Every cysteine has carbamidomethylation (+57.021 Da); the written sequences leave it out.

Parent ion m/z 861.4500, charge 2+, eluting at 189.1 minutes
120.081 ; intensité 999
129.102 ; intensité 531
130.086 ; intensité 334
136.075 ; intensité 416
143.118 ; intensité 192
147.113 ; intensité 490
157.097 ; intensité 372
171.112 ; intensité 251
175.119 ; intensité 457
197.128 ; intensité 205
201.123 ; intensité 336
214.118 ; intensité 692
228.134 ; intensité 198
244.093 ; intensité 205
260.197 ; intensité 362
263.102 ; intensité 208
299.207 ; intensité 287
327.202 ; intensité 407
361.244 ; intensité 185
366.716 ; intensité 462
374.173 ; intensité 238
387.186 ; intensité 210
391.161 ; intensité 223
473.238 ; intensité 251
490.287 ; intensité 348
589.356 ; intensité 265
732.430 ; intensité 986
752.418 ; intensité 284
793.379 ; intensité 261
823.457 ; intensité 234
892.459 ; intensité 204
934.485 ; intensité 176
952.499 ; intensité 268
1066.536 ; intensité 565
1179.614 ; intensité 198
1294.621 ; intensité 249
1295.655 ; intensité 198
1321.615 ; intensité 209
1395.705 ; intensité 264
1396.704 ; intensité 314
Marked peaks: 129.102 (a1), 130.086 (y1-NH3), 136.075 (imm(Y)), 143.118 (GL-CO internal), 147.113 (y1), 157.097 (b1), 171.112 (GL internal), 214.118 (b2), 228.134 (IN internal), 244.093 (NE internal), 260.197 (y2), 299.207 (a3), 327.202 (b3), 361.244 (y3), 387.186 (GLTD internal), 490.287 (y4), 589.356 (y5), 752.418 (y6), 823.457 (y7), 934.485 (y8-H2O), 952.499 (y8), 1066.536 (y9), 1179.614 (y10), 1395.705 (y12), 1396.704 (y12 isotope)
Candidates:
  (+43.01)-LGLTDINEAYVETLK | confident, 99%
Error: -1.7 ppm
Intensity explained: 59%
Bond coverage: 13 of 14
Source protein: Cysteine protease ATG4B (ATG4B, Q9Y4P1)
Residues: 230-244
Organism: Homo sapiens

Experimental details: Taxon: Homo sapiens. Sample conditions: run type: fraction series; strain: HEK293; material: cells; dose: 250 µg peptide; fraction: 01. Enzymatic digestion was performed using trypsin. The fragments were produced by HCD.